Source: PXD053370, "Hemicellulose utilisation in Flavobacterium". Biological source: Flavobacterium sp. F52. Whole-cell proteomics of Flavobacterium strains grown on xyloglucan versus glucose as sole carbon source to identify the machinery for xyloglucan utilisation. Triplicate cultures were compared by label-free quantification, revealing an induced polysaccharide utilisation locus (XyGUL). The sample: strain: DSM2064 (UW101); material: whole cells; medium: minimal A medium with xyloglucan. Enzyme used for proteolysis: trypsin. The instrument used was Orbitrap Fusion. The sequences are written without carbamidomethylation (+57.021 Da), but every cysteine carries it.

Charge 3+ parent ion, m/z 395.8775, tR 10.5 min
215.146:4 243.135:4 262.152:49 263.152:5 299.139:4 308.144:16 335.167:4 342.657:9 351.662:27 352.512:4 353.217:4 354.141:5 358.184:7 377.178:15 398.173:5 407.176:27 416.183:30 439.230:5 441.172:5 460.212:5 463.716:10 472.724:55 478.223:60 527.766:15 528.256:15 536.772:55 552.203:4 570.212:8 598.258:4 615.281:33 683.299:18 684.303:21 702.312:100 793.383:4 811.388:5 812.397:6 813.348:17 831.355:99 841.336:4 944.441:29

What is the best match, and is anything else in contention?
IKIESHTDSR (confidence 99%)

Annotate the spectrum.
243.135,int. IE
262.152,y2
299.139,y5-H2O 2+
308.144,y5 2+
342.657,y6-H2O 2+
351.662,y6 2+
354.141,int. ESH
358.184,y9 3+
377.178,y3
407.176,y7-H2O 2+
416.183,y7 2+
441.172,int. SHTD
460.212,y4-H2O
463.716,y8-H2O 2+
472.724,y8 2+
478.223,y4
527.766,y9-H2O 2+
528.256,y9-NH3 2+
536.772,y9 2+
598.258,y5-NH3
615.281,y5
684.303,y6-H2O
702.312,y6
813.348,y7-H2O
831.355,y7
944.441,y8